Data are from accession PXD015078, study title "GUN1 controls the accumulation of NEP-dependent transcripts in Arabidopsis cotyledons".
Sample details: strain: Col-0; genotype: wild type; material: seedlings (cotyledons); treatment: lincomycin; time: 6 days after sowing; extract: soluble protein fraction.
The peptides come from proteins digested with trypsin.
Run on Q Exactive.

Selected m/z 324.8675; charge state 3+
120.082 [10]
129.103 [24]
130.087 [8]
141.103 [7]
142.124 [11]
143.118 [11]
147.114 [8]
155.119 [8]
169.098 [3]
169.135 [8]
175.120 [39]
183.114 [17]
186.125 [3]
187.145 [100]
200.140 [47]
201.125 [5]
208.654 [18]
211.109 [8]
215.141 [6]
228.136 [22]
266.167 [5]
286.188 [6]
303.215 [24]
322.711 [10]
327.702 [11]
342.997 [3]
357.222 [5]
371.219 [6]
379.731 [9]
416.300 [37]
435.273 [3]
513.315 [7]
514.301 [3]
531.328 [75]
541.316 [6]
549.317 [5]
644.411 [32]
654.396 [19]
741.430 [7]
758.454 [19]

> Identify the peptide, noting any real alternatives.
TINLDLKR
Match probability: 0.99

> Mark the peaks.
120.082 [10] ?
129.103 [24] ?
130.087 [8] ?
141.103 [7] ?
142.124 [11] ?
143.118 [11] ?
147.114 [8] ?
155.119 [8] ?
169.098 [3] ?
169.135 [8] ?
175.120 [39] y1
183.114 [17] ?
186.125 [3] ?
187.145 [100] a2
200.140 [47] y3-NH3++
201.125 [5] ?
208.654 [18] y3++
211.109 [8] ?
215.141 [6] b2
228.136 [22] int. IN
266.167 [5] y4++
286.188 [6] y2-NH3
303.215 [24] y2
322.711 [10] y5++
327.702 [11] ?
342.997 [3] ?
357.222 [5] ?
371.219 [6] y6-NH3++
379.731 [9] y6++
416.300 [37] y3
435.273 [3] ?
513.315 [7] y4-H2O
514.301 [3] y4-NH3
531.328 [75] y4
541.316 [6] ?
549.317 [5] ?
644.411 [32] y5
654.396 [19] ?
741.430 [7] y6-NH3
758.454 [19] y6

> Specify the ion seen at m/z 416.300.
m/z 416.300 is labelled y3, which refers to the last 3 residues (LKR), charge 1+.

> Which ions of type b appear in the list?
b2.

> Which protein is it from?
S-adenosylmethionine synthase 1 (SAM1, P23686), residues 349 to 356 (other genes whose proteins hold it: 4).

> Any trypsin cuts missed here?
1 (after K7).